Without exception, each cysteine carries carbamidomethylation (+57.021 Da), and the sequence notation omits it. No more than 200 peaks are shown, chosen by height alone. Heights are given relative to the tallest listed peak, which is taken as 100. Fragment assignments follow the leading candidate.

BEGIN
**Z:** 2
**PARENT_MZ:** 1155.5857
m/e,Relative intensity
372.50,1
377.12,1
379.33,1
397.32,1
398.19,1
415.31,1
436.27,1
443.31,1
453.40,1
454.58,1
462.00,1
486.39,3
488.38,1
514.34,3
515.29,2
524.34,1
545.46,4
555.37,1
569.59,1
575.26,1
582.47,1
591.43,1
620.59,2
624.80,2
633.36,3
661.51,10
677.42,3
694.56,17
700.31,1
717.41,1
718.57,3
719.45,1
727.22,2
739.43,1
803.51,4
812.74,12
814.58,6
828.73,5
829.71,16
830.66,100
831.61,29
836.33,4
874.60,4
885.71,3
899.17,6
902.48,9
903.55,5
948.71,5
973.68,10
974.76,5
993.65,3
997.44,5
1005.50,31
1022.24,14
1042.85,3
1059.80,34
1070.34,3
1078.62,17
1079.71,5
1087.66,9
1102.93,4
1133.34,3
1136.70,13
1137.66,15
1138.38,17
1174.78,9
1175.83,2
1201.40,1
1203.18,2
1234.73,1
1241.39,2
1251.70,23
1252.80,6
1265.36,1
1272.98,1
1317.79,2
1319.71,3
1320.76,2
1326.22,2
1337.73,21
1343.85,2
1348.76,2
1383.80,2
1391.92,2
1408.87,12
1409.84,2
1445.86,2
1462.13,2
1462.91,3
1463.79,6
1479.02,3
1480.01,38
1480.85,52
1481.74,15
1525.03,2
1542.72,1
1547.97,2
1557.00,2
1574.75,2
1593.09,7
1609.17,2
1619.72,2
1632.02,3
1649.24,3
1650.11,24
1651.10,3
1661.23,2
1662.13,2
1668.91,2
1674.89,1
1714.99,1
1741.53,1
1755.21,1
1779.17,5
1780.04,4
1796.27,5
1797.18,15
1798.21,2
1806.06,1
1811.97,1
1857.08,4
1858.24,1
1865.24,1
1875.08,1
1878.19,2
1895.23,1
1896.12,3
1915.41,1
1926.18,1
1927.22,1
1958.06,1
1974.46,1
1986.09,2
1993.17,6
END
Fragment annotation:
a4+	486.39
b4+	514.34
b5+	661.51
b6+	718.57
b6+ iso1	719.45
a7+	803.51
y7-H2O+	812.74
b7-NH3+	814.58
y7+	830.66
b7+	831.61
a8+	874.60
b8-NH3+	885.71
y16++	899.17
b8+	902.48
b8+ iso1	903.55
y17++	948.71
b9+	973.68
b9+ iso1	974.76
b17++	993.65
y18++	1005.50
b18++	1022.24
y9+	1059.80
b19++	1078.62
b10+	1136.70
y10+	1174.78
y10+ iso1	1175.83
b11+	1251.70
b11+ iso1	1252.80
y11+	1337.73
b12-NH3+	1348.76
y12+	1408.87
y12+ iso1	1409.84
b13-NH3+	1463.79
y13+	1480.01
b13+	1480.85
b13+ iso1	1481.74
y14+	1593.09
y15-H2O+	1632.02
y15+	1650.11
y15+ iso1	1651.10
y16-H2O+	1779.17
y16+	1797.18
y16+ iso1	1798.21
b16+	1857.08
b16+ iso1	1858.24
y17+	1896.12
b17+	1986.09
y18-NH3+	1993.17
Proposed peptide: YHNVFGIAAYDNDPLR[+10.0083]EGIK[+8.0142]
Match probability: 99%
Calculated monoisotopic mass: 2309.1559 Da; Error: +0.4 ppm; Bond coverage: 15 of 19

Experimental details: This one is from Staphylococcus aureus subsp. aureus str. Newman. Sample conditions: strain: Newman; material: cells; medium: chemically defined medium without methionine; treatment: methionine addition after methionine deprivation; dose: 10 mM methionine. The peptides come from proteins digested with trypsin. Fragment m/z values are accurate only to about 0.5.